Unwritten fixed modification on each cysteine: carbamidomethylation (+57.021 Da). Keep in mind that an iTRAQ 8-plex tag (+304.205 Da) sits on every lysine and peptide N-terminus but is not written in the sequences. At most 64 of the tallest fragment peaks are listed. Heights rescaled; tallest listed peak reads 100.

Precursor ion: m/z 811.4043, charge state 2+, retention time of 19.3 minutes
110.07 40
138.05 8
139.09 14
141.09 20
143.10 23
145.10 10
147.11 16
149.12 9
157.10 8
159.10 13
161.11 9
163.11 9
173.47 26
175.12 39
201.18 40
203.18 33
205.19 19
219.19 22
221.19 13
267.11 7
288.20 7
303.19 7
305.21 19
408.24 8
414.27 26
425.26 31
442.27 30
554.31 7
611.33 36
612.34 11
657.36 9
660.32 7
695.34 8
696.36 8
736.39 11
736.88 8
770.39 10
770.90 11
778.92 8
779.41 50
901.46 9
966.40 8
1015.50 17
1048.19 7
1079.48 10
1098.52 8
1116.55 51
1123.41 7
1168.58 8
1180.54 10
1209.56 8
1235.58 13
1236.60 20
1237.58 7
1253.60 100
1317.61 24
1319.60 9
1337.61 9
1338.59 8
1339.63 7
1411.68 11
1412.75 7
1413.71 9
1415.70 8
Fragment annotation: y1 = 175.12, y2 = 288.20, y3 = 425.26, y4 = 554.31, y8 = 1079.48, y9 = 1180.54, b1 = 442.27, b3 = 657.36, y3-NH3 = 408.24, y7-CH4SO = 901.46, y8-CH4SO = 1015.50, y9-CH4SO = 1116.55, b8-NH3 = 1317.61, a1 = 414.27, precursor-CH4SO++ = 779.41, imm. H = 110.07
Likeliest peptide: HTNYTM[+15.9949]EHIR, high
Mods: oxidation on M6
Elemental formula: C62[13C]7H108N21[15N]O21S
Share of listed intensity explained: 35%
Backbone bonds with an ion: 7 of 9
Source protein: Actinin, alpha 4 (ACTN4, A0A0B8S0C5)
Measured neutral mass: 1620.794 Da

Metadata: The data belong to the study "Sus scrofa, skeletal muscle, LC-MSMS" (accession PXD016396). The specimen is from Sus scrofa domesticus. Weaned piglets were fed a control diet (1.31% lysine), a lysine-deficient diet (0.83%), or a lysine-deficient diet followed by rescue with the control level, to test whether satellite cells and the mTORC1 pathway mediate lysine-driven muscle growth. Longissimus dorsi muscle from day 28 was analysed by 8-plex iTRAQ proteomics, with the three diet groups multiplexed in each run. Sample conditions: run type: fraction series; strain: Duroc x Landrace x Large White crossbred; material: longissimus dorsi skeletal muscle; multiplexed diets: control (1.31% lysine), lysine deficiency (0.83% lysine), lysine rescue, pooled reference; fraction: 14. Cleaved with trypsin. Spectra from Orbitrap Fusion, fragmentation method HCD.